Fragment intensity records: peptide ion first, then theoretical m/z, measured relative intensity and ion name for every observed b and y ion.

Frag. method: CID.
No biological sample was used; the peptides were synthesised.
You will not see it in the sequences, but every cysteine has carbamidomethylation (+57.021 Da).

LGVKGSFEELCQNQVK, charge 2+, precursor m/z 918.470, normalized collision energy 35
374.240: 2 "y(3)+"
398.276: 5 "b(4)+"
455.298: 6 "b(5)+"
488.283: 8 "y(4)+"
542.330: 9 "b(6)+"
610.803: 1 "b(11)++"
616.341: 11 "y(5)+"
674.832: 2 "b(12)++"
689.398: 14 "b(7)+"
719.835: 1 "y(12)++"
731.853: 4 "b(13)++"
776.372: 37 "y(6)+"
783.883: 76 "y(13)++"
795.883: 17 "b(14)++"
818.441: 26 "b(8)+"
833.417: 21 "y(14)++"
845.417: 18 "b(15)++"
861.928: 19 "y(15)++"
889.456: 37 "y(7)+"
947.483: 20 "b(9)+"
1018.499: 40 "y(8)+"
1060.567: 34 "b(10)+"
1147.541: 34 "y(9)+"
1220.598: 17 "b(11)+"
1294.610: 29 "y(10)+"
1348.657: 12 "b(12)+"
1381.642: 24 "y(11)+"
1438.663: 100 "y(12)+"
1462.699: 9 "b(13)+"
1566.758: 4 "y(13)+"
1590.758: 8 "b(14)+"
1689.827: 5 "b(15)+"

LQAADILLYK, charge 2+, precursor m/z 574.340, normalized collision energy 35
242.150: 31 "b(2)+"
310.176: 5 "y(2)+"
313.187: 10 "b(3)+"
384.224: 3 "b(4)+"
423.260: 5 "y(3)+"
499.251: 3 "b(5)+"
517.798: 15 "y(9)++"
536.344: 5 "y(4)+"
612.335: 2 "b(6)+"
649.428: 5 "y(5)+"
725.419: 2 "b(7)+"
764.455: 9 "y(6)+"
835.492: 18 "y(7)+"
838.503: 4 "b(8)+"
906.529: 100 "y(8)+"
1001.567: 3 "b(9)+"
1034.588: 1 "y(9)+"

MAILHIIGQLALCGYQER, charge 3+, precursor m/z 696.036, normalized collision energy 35
283.660: 2 "b(5)++"
298.145: 1 "y(4)++"
304.162: 11 "y(2)+"
316.169: 2 "b(3)+"
340.202: 2 "b(6)++"
406.671: 24 "y(6)++"
425.254: 3 "b(8)++"
429.253: 5 "b(4)+"
432.220: 24 "y(3)+"
463.213: 19 "y(7)++"
489.284: 11 "b(9)++"
498.732: 8 "y(8)++"
545.826: 37 "b(10)++"
555.274: 5 "y(9)++"
566.312: 7 "b(5)+"
581.344: 100 "b(11)++"
595.283: 27 "y(4)+"
619.303: 4 "y(10)++"
637.886: 63 "b(12)++"
647.814: 7 "y(11)++"
652.305: 96 "y(5)+"
679.396: 31 "b(6)+"
704.356: 6 "y(12)++"
717.902: 19 "b(13)++"
746.412: 21 "b(14)++"
760.898: 2 "y(13)++"
792.480: 8 "b(7)+"
812.336: 73 "y(6)+"
827.944: 25 "b(15)++"
829.428: 6 "y(14)++"
849.502: 2 "b(8)+"
885.970: 3 "y(15)++"
891.973: 36 "b(16)++"
925.420: 52 "y(7)+"
942.512: 6 "y(16)++"
956.495: 11 "b(17)++"
977.560: 15 "b(9)+"
996.457: 10 "y(8)+"
1090.644: 9 "b(10)+"
1109.541: 3 "y(9)+"
1161.681: 13 "b(11)+"
1274.765: 4 "b(12)+"

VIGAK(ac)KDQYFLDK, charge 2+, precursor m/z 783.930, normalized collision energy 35
262.140: 6 "y(2)+"
270.181: 5 "b(3)+"
341.218: 2 "b(4)+"
375.224: 20 "y(3)+"
464.724: 1 "y(7)++"
511.324: 6 "b(5)+"
522.292: 13 "y(4)+"
523.287: 5 "b(9)++"
528.772: 3 "y(8)++"
596.822: 4 "b(10)++"
613.824: 19 "y(9)++"
639.419: 6 "b(6)+"
649.343: 15 "y(10)++"
653.364: 5 "b(11)++"
677.854: 100 "y(11)++"
685.356: 11 "y(5)+"
710.877: 2 "b(12)++"
734.396: 32 "y(12)++"
754.446: 35 "b(7)+"
813.414: 21 "y(6)+"
882.504: 5 "b(8)+"
928.441: 43 "y(7)+"
1045.568: 17 "b(9)+"
1056.536: 40 "y(8)+"
1192.636: 17 "b(10)+"
1226.642: 22 "y(9)+"
1297.679: 4 "y(10)+"
1305.720: 26 "b(11)+"
1354.700: 31 "y(11)+"
1420.747: 32 "b(12)+"

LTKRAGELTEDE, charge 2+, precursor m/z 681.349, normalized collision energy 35
263.087: 5 "y(2)+"
392.130: 2 "y(3)+"
435.264: 4 "b(8)++"
485.788: 4 "b(9)++"
493.178: 4 "y(4)+"
499.335: 4 "b(4)+"
550.309: 18 "b(10)++"
570.372: 3 "b(5)+"
574.283: 10 "y(10)++"
606.262: 3 "y(5)+"
607.822: 100 "b(11)++"
624.807: 5 "y(11)++"
627.394: 4 "b(6)+"
756.436: 11 "b(7)+"
863.363: 2 "y(8)+"
869.520: 18 "b(8)+"
970.568: 7 "b(9)+"
1019.464: 5 "y(9)+"
1099.611: 5 "b(10)+"
1147.559: 3 "y(10)+"
1214.638: 1 "b(11)+"

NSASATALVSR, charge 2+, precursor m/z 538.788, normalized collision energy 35
175.119: 5 "y(1)+"
202.082: 34 "b(2)+"
262.151: 36 "y(2)+"
273.119: 34 "b(3)+"
360.151: 19 "b(4)+"
361.219: 41 "y(3)+"
431.188: 12 "b(5)+"
438.251: 5 "y(9)++"
474.303: 41 "y(4)+"
481.767: 6 "y(10)++"
545.341: 36 "y(5)+"
603.273: 9 "b(7)+"
646.388: 63 "y(6)+"
716.357: 14 "b(8)+"
717.425: 51 "y(7)+"
804.457: 100 "y(8)+"
815.426: 19 "b(9)+"
875.495: 47 "y(9)+"
902.458: 5 "b(10)+"

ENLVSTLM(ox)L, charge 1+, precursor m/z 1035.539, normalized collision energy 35
357.177: 4 "b(3)+"
392.221: 24 "y(3)+"
456.245: 5 "b(4)+"
493.269: 21 "y(4)+"
543.277: 6 "b(5)+"
580.301: 100 "y(5)+"
644.325: 11 "b(6)+"
679.370: 30 "y(6)+"
757.409: 56 "b(7)+"
792.454: 15 "y(7)+"
904.444: 89 "b(8)+"

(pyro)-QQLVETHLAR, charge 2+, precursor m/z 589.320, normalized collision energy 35
175.119: 3 "y(1)+"
240.098: 13 "b(2)+"
246.156: 11 "y(2)+"
299.177: 1 "y(5)++"
353.182: 68 "b(3)+"
359.240: 16 "y(3)+"
363.698: 3 "y(6)++"
413.233: 15 "y(7)++"
452.250: 21 "b(4)+"
469.775: 17 "y(8)++"
496.299: 28 "y(4)+"
581.293: 27 "b(5)+"
597.347: 42 "y(5)+"
682.341: 4 "b(6)+"
726.389: 100 "y(6)+"
819.400: 8 "b(7)+"
825.458: 22 "y(7)+"
932.484: 15 "b(8)+"
938.542: 4 "y(8)+"
1003.521: 7 "b(9)+"

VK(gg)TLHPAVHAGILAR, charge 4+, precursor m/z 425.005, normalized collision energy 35
175.119: 3 "y(1)+"
236.666: 5 "y(4)++"
246.156: 10 "y(2)+"
300.695: 8 "y(6)++"
335.538: 100 "y(10)+++"
342.214: 4 "b(2)+"
347.206: 45 "b(5)++"
359.240: 31 "y(3)+"
366.545: 28 "b(9)+++"
369.224: 10 "y(7)++"
381.224: 19 "y(11)+++"
390.224: 16 "b(10)+++"
409.232: 22 "b(11)+++"
431.251: 3 "b(7)++"
443.261: 2 "b(3)+"
446.926: 9 "b(12)+++"
452.602: 43 "y(13)+++"
454.277: 6 "y(9)++"
472.324: 14 "y(4)+"
480.785: 6 "b(8)++"
484.621: 2 "b(13)+++"
502.804: 94 "y(10)++"
508.300: 2 "b(14)+++"
529.346: 44 "y(5)+"
533.314: 46 "y(14)+++"
549.314: 36 "b(9)++"
556.345: 8 "b(4)+"
571.333: 6 "y(11)++"
584.833: 4 "b(10)++"
600.383: 16 "y(6)+"
613.344: 8 "b(11)++"
627.875: 2 "y(12)++"
669.886: 3 "b(12)++"
678.399: 4 "y(13)++"
693.404: 18 "b(5)+"
737.442: 4 "y(7)+"
960.562: 1 "b(8)+"

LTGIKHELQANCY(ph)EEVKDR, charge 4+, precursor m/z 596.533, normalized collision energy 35
175.119: 3 "y(1)+"
215.139: 4 "b(2)+"
216.122: 2 "y(5)+++"
259.158: 3 "y(4)++"
290.146: 3 "y(2)+"
323.680: 1 "y(5)++"
385.245: 2 "b(4)+"
390.224: 3 "b(7)++"
418.241: 6 "y(3)+"
431.504: 3 "y(9)+++"
446.766: 16 "b(8)++"
455.183: 5 "y(10)+++"
497.869: 4 "y(11)+++"
509.716: 4 "y(7)++"
510.795: 13 "b(9)++"
513.340: 2 "b(5)+"
517.309: 6 "y(4)+"
535.564: 6 "y(12)+++"
546.314: 9 "b(10)++"
578.578: 21 "y(13)+++"
579.927: 7 "b(14)+++"
589.731: 16 "y(8)++"
624.265: 6 "y(14)+++"
646.352: 14 "y(5)+"
650.398: 2 "b(6)+"
666.963: 12 "y(15)+++"
682.271: 38 "y(10)++"
683.351: 2 "b(12)++"
704.658: 3 "y(16)+++"
723.665: 100 "y(17)+++"
737.005: 23 "b(18)+++"
746.300: 6 "y(11)++"
757.347: 53 "y(18)+++"
775.394: 2 "y(6)+"
779.441: 6 "b(7)+"
802.842: 5 "y(12)++"
867.364: 6 "y(13)++"
869.387: 2 "b(14)++"
892.525: 3 "b(8)+"
933.908: 7 "b(15)++"
935.893: 10 "y(14)++"
1018.424: 2 "y(7)+"
1020.584: 1 "b(9)+"

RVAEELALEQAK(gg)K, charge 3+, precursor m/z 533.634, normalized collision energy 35
293.153: 3 "b(5)++"
294.677: 3 "y(4)++"
327.214: 2 "b(3)+"
349.695: 27 "b(6)++"
359.198: 9 "y(5)++"
385.214: 49 "b(7)++"
389.251: 27 "y(2)+"
415.740: 45 "y(6)++"
441.756: 32 "b(8)++"
451.259: 14 "y(7)++"
456.257: 8 "b(4)+"
460.288: 42 "y(3)+"
506.277: 24 "b(9)++"
507.801: 10 "y(8)++"
570.306: 11 "b(10)++"
572.322: 7 "y(9)++"
585.299: 30 "b(5)+"
588.346: 57 "y(4)+"
605.825: 11 "b(11)++"
698.383: 49 "b(6)+"
717.389: 78 "y(5)+"
726.894: 26 "b(12)++"
769.420: 100 "b(7)+"
830.473: 28 "y(6)+"
882.504: 31 "b(8)+"
901.510: 7 "y(7)+"
1011.547: 8 "b(9)+"
1139.605: 2 "b(10)+"
1210.643: 2 "b(11)+"

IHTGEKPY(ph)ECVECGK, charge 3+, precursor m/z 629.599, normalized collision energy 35
251.150: 18 "b(2)+"
352.198: 2 "b(3)+"
364.165: 4 "y(3)+"
376.657: 1 "y(6)++"
493.208: 4 "y(4)+"
538.262: 2 "b(5)+"
562.693: 1 "y(8)++"
568.245: 4 "b(9)++"
592.276: 36 "y(5)+"
611.219: 47 "y(9)++"
648.260: 4 "b(10)++"
666.357: 3 "b(6)+"
675.267: 5 "y(10)++"
739.788: 2 "y(11)++"
752.307: 2 "y(6)+"
762.315: 2 "b(12)++"
768.299: 22 "y(12)++"
818.823: 100 "y(13)++"
842.331: 2 "b(13)++"
870.841: 2 "b(14)++"
881.349: 2 "y(7)+"
887.352: 1 "y(14)++"
1221.432: 4 "y(9)+"